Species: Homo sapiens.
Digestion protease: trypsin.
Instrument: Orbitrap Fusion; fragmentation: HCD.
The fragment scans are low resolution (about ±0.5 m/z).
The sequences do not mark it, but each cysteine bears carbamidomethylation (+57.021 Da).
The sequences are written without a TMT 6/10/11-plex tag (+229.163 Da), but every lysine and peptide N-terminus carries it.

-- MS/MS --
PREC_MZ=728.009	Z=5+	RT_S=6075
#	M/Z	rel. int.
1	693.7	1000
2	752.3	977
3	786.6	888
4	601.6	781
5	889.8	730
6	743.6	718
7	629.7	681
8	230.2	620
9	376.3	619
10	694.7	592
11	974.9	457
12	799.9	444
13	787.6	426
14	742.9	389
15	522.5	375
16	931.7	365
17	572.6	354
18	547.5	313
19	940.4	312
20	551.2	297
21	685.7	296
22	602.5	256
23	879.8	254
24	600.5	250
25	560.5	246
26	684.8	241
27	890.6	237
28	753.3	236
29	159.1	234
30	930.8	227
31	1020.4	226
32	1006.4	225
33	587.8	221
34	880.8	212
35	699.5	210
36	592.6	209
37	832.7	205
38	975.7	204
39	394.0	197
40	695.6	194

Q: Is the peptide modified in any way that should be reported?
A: No, nothing to report.

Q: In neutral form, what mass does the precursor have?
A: 3635.009 Da, i.e. (m/z − 1.00728) × 5.

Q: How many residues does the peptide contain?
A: Peptide length = 23 residues.

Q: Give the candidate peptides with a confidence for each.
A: FKPVIGTWDCDTCLVQNKPEAIK
Estimated probability: 0.99
Also possible: none found

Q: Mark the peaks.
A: imm(W) = 159.1, y1+ = 376.3, y5++ = 394.0, b5++ = 522.5, b6++ = 551.2, y3+ = 560.5, y6++ = 572.6, b7++ = 601.6, y7++ = 629.7, y8++ = 693.7, b9++ = 752.3, y5+ = 786.6, y5+ isotope = 787.6, y11++ = 879.8, b11++ = 889.8, b4+ = 930.8, b12++ = 940.4, b13++ = 1020.4

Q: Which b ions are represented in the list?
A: b4, b5, b6, b7, b9, b11, b12 and b13.

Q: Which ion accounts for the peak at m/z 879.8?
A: m/z 879.8 = y11++; the last 11 residues (CLVQNKPEAIK), charge 2+.